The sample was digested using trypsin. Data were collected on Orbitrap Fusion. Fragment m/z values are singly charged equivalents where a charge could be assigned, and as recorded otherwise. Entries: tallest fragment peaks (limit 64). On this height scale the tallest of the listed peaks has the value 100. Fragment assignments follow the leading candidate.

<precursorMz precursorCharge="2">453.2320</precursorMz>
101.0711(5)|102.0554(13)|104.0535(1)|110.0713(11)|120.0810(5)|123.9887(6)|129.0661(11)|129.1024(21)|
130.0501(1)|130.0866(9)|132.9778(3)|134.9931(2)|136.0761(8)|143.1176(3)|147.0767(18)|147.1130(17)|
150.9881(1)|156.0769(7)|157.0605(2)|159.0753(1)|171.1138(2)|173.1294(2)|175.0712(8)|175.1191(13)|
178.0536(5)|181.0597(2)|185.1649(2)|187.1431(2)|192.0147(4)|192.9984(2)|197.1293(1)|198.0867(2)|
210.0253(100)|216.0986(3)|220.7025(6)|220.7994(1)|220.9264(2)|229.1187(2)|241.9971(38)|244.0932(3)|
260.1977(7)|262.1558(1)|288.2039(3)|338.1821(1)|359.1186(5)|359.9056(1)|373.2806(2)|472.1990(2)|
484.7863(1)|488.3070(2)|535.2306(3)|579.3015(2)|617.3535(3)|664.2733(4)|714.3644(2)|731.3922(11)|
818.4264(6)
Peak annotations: 102.06 -> imm E, 129.10 -> y1-H2O, 130.09 -> y1-NH3, 147.08 -> a2, 147.11 -> y1, 157.06 -> b2-H2O, 175.07 -> b2, 260.20 -> y2, 359.12 -> internal NED, 373.28 -> y3, 488.31 -> y4, 617.35 -> y5, 714.36 -> y6-NH3, 731.39 -> y6, 818.43 -> y7
Likeliest peptide: SSNEDILK - almost certain
Molecular formula: C37H64N10O16 | Calculated monoisotopic mass: 904.4502 Da | Intensity explained: 31% | Bonds covered: 7 of 7 | Precursor neutral mass: 904.449 Da